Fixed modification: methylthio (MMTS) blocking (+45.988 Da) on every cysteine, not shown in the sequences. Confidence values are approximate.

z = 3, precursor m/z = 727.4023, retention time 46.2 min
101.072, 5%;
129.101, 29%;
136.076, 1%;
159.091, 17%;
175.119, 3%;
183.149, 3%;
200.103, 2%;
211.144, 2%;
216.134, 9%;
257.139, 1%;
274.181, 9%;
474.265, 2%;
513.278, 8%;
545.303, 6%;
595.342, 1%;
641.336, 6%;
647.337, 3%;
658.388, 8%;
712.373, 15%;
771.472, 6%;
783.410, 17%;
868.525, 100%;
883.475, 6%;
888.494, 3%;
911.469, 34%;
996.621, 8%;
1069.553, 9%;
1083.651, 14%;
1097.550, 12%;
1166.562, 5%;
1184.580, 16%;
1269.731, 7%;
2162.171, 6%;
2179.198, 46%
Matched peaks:
101.07  imm Q
159.09  imm W
175.12  y1
183.15  internal PL-CO
200.10  internal AQ
211.14  internal PL
216.13  internal SK
257.14  b4^2
474.27  y4
513.28  b4
545.30  y5
595.34  internal PLLAAE
641.34  b6
658.39  y6
712.37  b7
771.47  y7
783.41  b8
868.53  y8
883.48  a9
911.47  b9
996.62  y9
1069.55  a10
1083.65  y10
1097.55  b10
1166.56  b11-H2O
1184.58  b11
1269.73  y11
Peptide call: RLQDGAAAQWSKPLLAAEVR
Match confidence: 99%
Runners-up: none
Formula: C96H158N30O28
Monoisotopic mass: 2179.1862 Da
Intensity explained: 77%
Source protein: Vitellogenin (EOD39_12989, A0A662YPP2)
Location: 767-786
Stretches of unproven order: R1-D4, G5-A6, A17-V19

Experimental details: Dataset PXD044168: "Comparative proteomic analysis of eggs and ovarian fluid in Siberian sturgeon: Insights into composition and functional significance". The origin of the sample is Acipenser baerii. For digestion, trypsin was used. The mass spectrometer used for acquisition was Orbitrap Exploris 480.